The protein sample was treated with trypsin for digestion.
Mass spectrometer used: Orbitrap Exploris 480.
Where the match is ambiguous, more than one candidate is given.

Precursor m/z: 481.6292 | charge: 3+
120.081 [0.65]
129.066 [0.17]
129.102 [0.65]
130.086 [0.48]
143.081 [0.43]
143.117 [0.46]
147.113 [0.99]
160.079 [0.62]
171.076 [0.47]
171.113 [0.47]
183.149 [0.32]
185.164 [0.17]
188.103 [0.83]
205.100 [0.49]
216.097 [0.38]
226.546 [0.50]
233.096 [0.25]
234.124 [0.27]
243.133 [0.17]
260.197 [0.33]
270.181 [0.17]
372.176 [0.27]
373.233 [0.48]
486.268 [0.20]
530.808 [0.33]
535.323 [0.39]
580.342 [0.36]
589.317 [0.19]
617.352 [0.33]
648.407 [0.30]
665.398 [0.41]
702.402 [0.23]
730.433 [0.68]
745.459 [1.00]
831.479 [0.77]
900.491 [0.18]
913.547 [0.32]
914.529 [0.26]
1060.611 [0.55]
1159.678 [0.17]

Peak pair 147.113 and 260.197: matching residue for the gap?
The step is 113.084; leucine or isoleucine (L/I) has residue mass 113.084 and matches it.

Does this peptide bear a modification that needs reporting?
None to report.

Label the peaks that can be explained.
147.113 y(1)
260.197 y(2)
913.547 y(8)
1060.611 y(9)
530.808 y(9)^2
1159.678 y(10)
580.342 y(10)^2
665.398 y(12)^2
171.113 b(2)
129.102 y(1)-H2O
130.086 y(1)-NH3
143.117 a(2)
270.181 GIV internal
120.081 immonium F

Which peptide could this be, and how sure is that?
IGIVFGTRPEIIK
Confidence: 99%
Could also be: none found

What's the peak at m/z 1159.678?
The ion y(10) accounts for m/z 1159.678: the last 10 residues (VFGTRPEIIK), charge 1+.

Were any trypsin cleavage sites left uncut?
None present.

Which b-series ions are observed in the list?
b2.